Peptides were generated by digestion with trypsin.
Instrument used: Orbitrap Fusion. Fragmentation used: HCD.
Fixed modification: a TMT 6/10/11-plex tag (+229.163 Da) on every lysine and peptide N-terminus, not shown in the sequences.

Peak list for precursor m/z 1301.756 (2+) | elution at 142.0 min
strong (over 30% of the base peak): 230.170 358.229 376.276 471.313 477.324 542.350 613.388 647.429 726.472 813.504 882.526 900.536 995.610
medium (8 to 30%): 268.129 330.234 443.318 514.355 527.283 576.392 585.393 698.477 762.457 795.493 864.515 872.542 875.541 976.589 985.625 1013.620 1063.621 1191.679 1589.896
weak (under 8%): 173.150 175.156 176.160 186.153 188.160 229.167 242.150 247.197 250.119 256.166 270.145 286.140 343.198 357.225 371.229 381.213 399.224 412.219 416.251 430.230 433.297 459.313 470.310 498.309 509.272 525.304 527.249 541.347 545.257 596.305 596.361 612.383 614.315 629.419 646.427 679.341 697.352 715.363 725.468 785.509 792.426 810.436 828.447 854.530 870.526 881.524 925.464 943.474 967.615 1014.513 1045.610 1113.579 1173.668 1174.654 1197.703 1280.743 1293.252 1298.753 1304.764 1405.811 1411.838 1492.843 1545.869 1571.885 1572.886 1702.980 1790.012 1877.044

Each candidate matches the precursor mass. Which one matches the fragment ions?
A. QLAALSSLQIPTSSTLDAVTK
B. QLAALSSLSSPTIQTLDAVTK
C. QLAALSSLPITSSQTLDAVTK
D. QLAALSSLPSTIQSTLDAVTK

QLAALSSLPSTIQSTLDAVTK, choice D. Matched b and y ion counts: 20 for A, 19 for B, 22 for C and 27 for D.

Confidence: very high
Peak labels: 230.170 [intact tag], 242.150 [int(IQ)], 256.166 [int(LAA)], 268.129 [int(PST-H2O)], 286.140 [int(PST)], 330.234 [a1], 343.198 [int(TIQ)], 358.229 [b1], 376.276 [y1], 399.224 [int(LPST)], 430.230 [int(STIQ)], 443.318 [a2], 459.313 [y2-H2O], 471.313 [b2], 477.324 [y2], 514.355 [a3], 527.283 [int(PSTIQ)], 542.350 [b3], 576.392 [y3], 585.393 [a4], 596.361 [b4-NH3], 613.388 [b4], 614.315 [int(PSTIQS)], 629.419 [y4-H2O], 647.429 [y4], 698.477 [a5], 726.472 [b5], 762.457 [y5], 785.509 [a6], 795.493 [b6-H2O], 813.504 [b6], 872.542 [a7], 875.541 [y6], 882.526 [b7-H2O], 900.536 [b7], 976.589 [y7], 985.625 [a8], 995.610 [b8-H2O], 1013.620 [b8], 1045.610 [y8-H2O], 1063.621 [y8], 1173.668 [y9-H2O], 1174.654 [y9-NH3], 1191.679 [y9], 1197.703 [b10], 1280.743 [b11-H2O], 1293.252 [precursor-NH3++], 1298.753 [b11], 1304.764 [y10], 1405.811 [y11], 1411.838 [b12], 1492.843 [y12], 1571.885 [y13-H2O], 1572.886 [y13-H2O M+1], 1589.896 [y13], 1702.980 [y14], 1790.012 [y15], 1877.044 [y16]